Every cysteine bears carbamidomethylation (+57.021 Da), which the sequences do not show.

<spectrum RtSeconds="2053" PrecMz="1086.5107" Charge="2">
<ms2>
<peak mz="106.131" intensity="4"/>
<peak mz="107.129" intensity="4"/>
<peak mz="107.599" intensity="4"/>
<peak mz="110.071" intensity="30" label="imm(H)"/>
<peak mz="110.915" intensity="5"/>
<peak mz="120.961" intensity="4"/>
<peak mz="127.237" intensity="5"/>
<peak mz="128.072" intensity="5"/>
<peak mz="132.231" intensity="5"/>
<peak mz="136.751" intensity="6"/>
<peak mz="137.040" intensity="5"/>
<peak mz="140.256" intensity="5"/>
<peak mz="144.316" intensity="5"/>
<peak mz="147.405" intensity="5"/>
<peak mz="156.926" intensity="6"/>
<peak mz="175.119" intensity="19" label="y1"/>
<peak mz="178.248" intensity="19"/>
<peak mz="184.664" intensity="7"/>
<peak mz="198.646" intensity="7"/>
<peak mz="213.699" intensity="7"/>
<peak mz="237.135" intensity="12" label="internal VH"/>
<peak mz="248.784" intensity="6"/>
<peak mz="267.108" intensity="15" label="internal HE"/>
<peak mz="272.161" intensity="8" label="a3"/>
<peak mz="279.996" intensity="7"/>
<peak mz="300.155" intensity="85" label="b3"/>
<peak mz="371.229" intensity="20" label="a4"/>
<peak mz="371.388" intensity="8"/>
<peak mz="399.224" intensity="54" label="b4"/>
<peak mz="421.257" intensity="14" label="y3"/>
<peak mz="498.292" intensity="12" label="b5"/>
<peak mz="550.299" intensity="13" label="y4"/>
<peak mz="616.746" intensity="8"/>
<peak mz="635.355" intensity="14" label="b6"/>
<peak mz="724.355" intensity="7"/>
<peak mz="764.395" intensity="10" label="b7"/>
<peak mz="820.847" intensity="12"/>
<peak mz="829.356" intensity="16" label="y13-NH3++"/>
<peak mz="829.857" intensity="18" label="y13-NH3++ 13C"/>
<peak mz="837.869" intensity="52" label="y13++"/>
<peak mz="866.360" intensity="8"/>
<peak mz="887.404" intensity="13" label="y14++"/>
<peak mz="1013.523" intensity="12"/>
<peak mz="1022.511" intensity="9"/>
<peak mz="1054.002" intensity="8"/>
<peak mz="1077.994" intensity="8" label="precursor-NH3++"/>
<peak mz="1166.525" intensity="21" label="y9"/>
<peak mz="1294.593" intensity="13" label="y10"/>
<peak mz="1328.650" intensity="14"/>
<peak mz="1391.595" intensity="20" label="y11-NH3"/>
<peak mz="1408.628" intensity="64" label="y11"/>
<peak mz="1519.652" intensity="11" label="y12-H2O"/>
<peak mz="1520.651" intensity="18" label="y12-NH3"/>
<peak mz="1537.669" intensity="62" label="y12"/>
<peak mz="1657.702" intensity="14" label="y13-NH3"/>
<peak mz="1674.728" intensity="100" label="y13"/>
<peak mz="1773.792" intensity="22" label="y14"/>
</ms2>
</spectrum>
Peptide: ADIVVHENQNNQMEEVFR, 99%
Formula: C91H142N28O32S
Monoisotopic mass: 2171.0066 Da
Explained intensity: 78%
Neutral mass: 2171.007 Da

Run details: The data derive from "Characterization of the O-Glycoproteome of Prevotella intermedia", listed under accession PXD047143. The sample derives from Prevotella intermedia ATCC 25611 = DSM 20706. Sample conditions: strain: ATCC 25611. The peptides come from proteins digested with trypsin. MS used: Orbitrap Fusion Lumos.